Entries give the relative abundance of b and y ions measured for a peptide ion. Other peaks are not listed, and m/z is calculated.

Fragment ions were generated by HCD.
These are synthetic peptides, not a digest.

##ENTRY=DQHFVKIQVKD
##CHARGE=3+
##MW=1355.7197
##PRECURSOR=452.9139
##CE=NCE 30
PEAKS
134.045:50 (y1)
244.093:29 (b2)
262.140:49 (y2)
301.679:12 (y5(2+))
361.208:27 (y3)
365.727:26 (y6(2+))
378.195:4 (b6(2+))
381.152:50 (b3)
415.261:18 (y7(2+))
434.737:10 (b7(2+))
488.795:43 (y8(2+))
489.267:33 (y4)
498.767:9 (b8(2+))
528.220:44 (b4)
548.301:14 (b9(2+))
557.324:100 (y9(2+))
602.351:31 (y5)
612.348:11 (b10(2+))
621.354:12 (y10(2+))
627.289:41 (b5)
730.446:19 (y6)
755.383:8 (b6)
829.514:10 (y7)
868.468:3 (b7)
976.583:7 (y8)
996.526:4 (b8)
1095.595:2 (b9)

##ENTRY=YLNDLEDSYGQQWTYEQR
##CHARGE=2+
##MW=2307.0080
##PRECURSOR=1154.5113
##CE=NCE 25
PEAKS
175.119:24 (y1)
277.155:24 (b2)
303.178:42 (y2)
391.198:12 (b3)
432.220:62 (y3)
506.225:44 (b4)
595.283:55 (y4)
619.309:22 (b5)
696.331:75 (y5)
748.351:26 (b6)
863.378:23 (b7)
882.410:77 (y6)
950.410:11 (b8)
1010.469:57 (y7)
1016.438:10 (y16(2+))
1072.980:5 (y17(2+))
1113.474:11 (b9)
1138.528:21 (y8)
1195.549:100 (y9)
1298.554:13 (b11)
1358.612:38 (y10)
1426.612:19 (b12)
1445.644:41 (y11)
1560.671:58 (y12)
1612.691:10 (b13)
1689.714:43 (y13)
1802.798:9 (y14)
1876.802:5 (b15)
1917.825:5 (y15)

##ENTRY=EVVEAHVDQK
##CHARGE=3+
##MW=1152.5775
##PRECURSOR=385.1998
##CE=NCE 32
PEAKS
138.089:29 (y2(2+))
147.113:54 (y1)
229.118:75 (b2)
275.171:100 (y2)
313.666:68 (y5(2+))
349.185:59 (y6(2+))
390.198:54 (y3)
413.706:39 (y7(2+))
463.241:30 (y8(2+))
489.267:68 (y4)
626.326:43 (y5)
697.363:52 (y6)
826.405:23 (y7)

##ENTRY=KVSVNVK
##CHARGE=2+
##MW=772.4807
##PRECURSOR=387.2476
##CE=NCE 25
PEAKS
147.113:17 (y1)
228.171:5 (b2)
246.181:6 (y2)
360.224:7 (y3)
414.271:2 (b4)
459.293:4 (y4)
528.314:5 (b5)
546.325:100 (y5)
627.382:7 (b6)
645.393:85 (y6)

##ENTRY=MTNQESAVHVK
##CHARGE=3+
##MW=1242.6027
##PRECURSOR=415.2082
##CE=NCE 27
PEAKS
147.113:48 (y1)
233.095:19 (b2)
241.658:10 (y4(2+))
246.181:22 (y2)
277.176:5 (y5(2+))
320.692:14 (y6(2+))
383.240:42 (y3)
449.243:9 (y8(2+))
475.197:16 (b4)
482.309:35 (y4)
506.265:40 (y9(2+))
553.346:59 (y5)
556.788:57 (y10(2+))
640.378:100 (y6)
769.420:63 (y7)
897.479:25 (y8)

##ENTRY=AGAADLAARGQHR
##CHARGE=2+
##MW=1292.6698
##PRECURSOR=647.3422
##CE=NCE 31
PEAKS
175.119:55 (y1)
200.103:7 (b3)
271.140:3 (b4)
312.178:4 (y2)
386.167:5 (b5)
398.220:4 (y7(2+))
454.762:100 (y8(2+))
497.258:10 (y4)
499.251:3 (b6)
512.276:5 (y9(2+))
560.286:2 (b12(2+))
570.288:4 (b7)
611.824:3 (y12(2+))
724.396:2 (y6)
797.426:5 (b9)
982.506:6 (b11)
1119.565:33 (b12)

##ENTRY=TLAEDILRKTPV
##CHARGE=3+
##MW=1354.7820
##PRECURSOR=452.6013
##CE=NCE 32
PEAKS
215.139:100 (y2)
316.187:7 (y3)
413.779:9 (y7(2+))
471.293:10 (y8(2+))
520.809:2 (b9(2+))
535.814:12 (y9(2+))
571.332:56 (y10(2+))
600.383:6 (y5)
627.874:6 (y11(2+))
713.467:13 (y6)
941.578:18 (y8)
1040.610:3 (b9)
1070.620:3 (y9)
1141.658:1 (y10)

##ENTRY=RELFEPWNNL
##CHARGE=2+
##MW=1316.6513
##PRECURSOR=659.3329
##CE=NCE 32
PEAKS
132.102:2 (y1)
246.145:7 (y2)
286.151:2 (b2)
338.177:1 (b5(2+))
360.188:3 (y3)
399.235:5 (b3)
536.764:3 (b8(2+))
546.303:19 (b4)
593.786:2 (b9(2+))
643.320:8 (y5)
675.346:100 (b5)
772.399:10 (b6)
958.478:21 (b7)
1072.521:20 (b8)
1186.564:4 (b9)

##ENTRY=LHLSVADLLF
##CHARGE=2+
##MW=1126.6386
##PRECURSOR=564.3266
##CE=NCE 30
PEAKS
166.086:48 (y1)
251.150:8 (b2)
279.170:21 (y2)
364.234:8 (b3)
368.703:9 (b7(2+))
425.245:7 (b8(2+))
451.266:3 (b4)
550.335:7 (b5)
621.372:6 (b6)
736.399:89 (b7)
849.483:100 (b8)
962.567:17 (b9)

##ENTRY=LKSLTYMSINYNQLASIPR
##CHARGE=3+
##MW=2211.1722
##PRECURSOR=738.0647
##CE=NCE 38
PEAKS
175.119:22 (y1)
242.186:8 (b2)
272.172:46 (y2)
329.218:5 (b3)
385.256:9 (y3)
472.288:42 (y4)
543.325:100 (y5)
656.409:58 (y6)
706.413:8 (b6)
784.468:26 (y7)
837.454:5 (b7)
898.510:30 (y8)
924.486:6 (b8)
1019.538:3 (b18(2+))
1037.570:3 (b9)
1061.574:10 (y9)
1151.613:4 (b10)
1175.617:12 (y10)

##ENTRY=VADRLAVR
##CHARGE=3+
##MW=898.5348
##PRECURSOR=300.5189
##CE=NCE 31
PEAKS
171.113:3 (b2)
175.119:40 (y1)
274.187:4 (y2)
307.708:38 (y5(2+))
345.224:14 (y3)
365.222:16 (y6(2+))
400.741:100 (y7(2+))
458.309:20 (y4)
626.362:8 (b6)